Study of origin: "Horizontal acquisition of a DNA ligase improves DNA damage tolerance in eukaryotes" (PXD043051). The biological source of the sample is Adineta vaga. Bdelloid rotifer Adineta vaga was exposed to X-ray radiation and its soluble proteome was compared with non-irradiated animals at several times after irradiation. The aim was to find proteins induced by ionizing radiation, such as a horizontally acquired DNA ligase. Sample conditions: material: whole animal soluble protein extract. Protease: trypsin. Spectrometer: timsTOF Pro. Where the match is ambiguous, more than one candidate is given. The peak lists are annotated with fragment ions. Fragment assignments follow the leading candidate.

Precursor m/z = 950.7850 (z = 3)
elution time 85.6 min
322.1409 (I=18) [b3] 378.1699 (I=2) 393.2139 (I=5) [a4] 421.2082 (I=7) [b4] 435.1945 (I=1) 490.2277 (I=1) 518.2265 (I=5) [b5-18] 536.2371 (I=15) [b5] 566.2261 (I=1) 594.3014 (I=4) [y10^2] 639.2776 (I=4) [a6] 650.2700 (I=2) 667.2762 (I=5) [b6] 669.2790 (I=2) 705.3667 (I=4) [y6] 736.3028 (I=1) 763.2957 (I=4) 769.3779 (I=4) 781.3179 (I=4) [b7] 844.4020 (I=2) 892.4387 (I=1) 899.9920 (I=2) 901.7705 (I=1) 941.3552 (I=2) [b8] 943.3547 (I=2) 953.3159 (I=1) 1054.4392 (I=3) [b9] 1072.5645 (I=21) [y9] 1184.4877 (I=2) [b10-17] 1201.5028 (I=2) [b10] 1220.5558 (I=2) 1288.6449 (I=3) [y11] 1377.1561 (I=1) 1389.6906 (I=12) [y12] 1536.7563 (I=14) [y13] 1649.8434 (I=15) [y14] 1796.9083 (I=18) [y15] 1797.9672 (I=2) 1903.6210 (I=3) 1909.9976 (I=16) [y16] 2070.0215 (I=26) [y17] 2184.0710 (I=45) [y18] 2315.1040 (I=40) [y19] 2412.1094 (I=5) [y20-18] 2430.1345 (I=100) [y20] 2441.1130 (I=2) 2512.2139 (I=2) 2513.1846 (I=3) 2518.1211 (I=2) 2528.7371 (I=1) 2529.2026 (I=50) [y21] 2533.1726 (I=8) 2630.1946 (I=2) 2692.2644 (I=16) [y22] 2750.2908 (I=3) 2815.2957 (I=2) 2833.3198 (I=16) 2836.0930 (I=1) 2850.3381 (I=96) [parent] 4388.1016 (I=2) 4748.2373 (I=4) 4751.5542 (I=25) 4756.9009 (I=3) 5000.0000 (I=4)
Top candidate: TGYVDMNC[Carbamidomethyl]LFLFTTDPNRPQTFGR
Match confidence: 99%
PTMs: carbamidomethylation on C8
Molecular formula: C126H188N34O38S2
Calculated monoisotopic mass: 2849.3265 Da
Explained intensity: 82%
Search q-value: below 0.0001
Observed mass: 2849.333 Da
Order not fixed by the main ion series: T1-G2, P16-R18, P19-R24